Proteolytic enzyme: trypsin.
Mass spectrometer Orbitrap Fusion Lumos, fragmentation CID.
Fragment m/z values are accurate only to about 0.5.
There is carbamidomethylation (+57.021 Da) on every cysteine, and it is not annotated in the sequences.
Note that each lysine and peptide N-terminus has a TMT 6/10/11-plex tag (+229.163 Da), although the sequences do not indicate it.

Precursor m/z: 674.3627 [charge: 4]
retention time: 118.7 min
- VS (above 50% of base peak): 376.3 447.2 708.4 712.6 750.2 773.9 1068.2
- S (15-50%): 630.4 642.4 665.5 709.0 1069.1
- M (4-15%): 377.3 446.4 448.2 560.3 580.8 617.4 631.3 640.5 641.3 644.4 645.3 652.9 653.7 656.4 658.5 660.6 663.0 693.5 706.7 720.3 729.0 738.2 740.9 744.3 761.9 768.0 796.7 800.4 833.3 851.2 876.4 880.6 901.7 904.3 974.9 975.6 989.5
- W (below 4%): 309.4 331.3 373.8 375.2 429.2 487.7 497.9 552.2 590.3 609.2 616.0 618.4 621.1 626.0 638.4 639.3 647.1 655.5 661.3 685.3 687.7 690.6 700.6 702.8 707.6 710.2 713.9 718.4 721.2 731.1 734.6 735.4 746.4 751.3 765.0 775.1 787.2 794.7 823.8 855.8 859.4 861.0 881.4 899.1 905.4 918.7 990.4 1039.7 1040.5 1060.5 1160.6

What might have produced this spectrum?
TITVSQDEGVRPSTTM[Oxidation]EGLAK (very strong, 99%)

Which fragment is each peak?
376.3 (y1+), 447.2 (y2+), 560.3 (y3+), 617.4 (y4+), 746.4 (y5+), 640.5 (y10++), 718.4 (y11++), 768.0 (y12++), 861.0 (y14++), 644.4 (b4+), 859.4 (b6+), 1160.6 (b9+), 580.8 (b9++), 630.4 (b10++), 708.4 (b11++), 800.4 (b13++), 901.7 (b15++), 1068.2 (b18++), 377.3 (y1+ iso1), 448.2 (y2+ iso1), 618.4 (y4+ iso1), 645.3 (b4+ iso1)

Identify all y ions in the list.
y1, y2, y3, y4, y5, y10, y11, y12 and y14.

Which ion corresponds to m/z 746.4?
Assignment for m/z 746.4: y5+, i.e. the last 5 residues (EGLAK), charge 1+.

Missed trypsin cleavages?
No, none.